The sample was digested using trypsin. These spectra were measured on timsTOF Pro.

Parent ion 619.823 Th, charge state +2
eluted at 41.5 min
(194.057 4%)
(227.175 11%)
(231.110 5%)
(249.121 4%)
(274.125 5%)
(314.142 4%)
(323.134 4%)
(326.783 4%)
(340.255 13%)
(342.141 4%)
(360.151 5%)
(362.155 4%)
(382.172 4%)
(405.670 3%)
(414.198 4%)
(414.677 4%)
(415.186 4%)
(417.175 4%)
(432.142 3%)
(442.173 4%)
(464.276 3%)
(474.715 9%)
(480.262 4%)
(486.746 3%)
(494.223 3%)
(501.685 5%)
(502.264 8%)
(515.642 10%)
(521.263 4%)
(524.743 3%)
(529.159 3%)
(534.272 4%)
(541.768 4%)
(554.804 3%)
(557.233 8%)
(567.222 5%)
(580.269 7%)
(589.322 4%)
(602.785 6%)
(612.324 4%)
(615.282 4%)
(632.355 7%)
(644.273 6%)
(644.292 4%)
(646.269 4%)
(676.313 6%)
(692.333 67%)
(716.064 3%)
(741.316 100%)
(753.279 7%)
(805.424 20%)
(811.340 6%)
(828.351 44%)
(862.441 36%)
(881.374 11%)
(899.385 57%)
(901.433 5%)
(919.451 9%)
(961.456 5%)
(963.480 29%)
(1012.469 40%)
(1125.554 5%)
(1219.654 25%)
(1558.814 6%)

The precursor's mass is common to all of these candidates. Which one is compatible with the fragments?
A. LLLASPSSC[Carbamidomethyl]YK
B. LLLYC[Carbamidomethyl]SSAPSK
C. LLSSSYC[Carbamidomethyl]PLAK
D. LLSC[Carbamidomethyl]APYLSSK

A fits best.

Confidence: very strong
Fragment assignments: 227.18 -> b2; 340.26 -> b3; 362.16 -> y6-H2O(2+); 405.67 -> y7-H2O(2+); 414.68 -> y7(2+); 557.23 -> y4; 644.27 -> y5; 741.32 -> y6; 828.35 -> y7; 881.37 -> y8-H2O; 899.39 -> y8; 1012.47 -> y9; 1125.55 -> y10